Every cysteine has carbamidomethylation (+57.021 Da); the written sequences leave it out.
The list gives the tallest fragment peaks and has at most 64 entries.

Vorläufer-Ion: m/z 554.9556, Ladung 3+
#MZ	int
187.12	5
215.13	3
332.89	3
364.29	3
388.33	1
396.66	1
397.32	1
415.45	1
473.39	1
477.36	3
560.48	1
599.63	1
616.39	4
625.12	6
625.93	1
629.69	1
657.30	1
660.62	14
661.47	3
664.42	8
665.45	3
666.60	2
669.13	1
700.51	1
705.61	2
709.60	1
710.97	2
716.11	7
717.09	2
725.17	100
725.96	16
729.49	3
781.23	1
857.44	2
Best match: TIEAEVDLKPGGMFR (confidence 0.99)
Calculated monoisotopic mass: 1661.8447 Da; Precursor error: +0.2 ppm; Share of listed intensity explained: 66%; Protein match: Activator of Hsp90 ATPase homologue 1/2-like C-terminal domain-containing protein (Bd3671, Q6MH84); Protein's organism: Bdellovibrio bacteriovorus; Neutral mass: 1661.845 Da
Peak identities: 187.12 = a2, 215.13 = b2, 332.89 = y6++, 660.62 = y12++, 664.42 = y6, 665.45 = y6 isotope, 725.17 = y13++

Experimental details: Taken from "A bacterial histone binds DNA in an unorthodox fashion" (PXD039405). Recorded for this sample: organism: Bdellovibrio bacteriovorus; material: cells; extract: sucrose gradient top fraction (soluble cytosolic proteins); method: LTQ Orbitrap Velos, CID, 120 min stepped gradient. Proteins were digested with trypsin. Fragment ions were generated by CID. The fragment scans are low resolution (about ±0.5 m/z).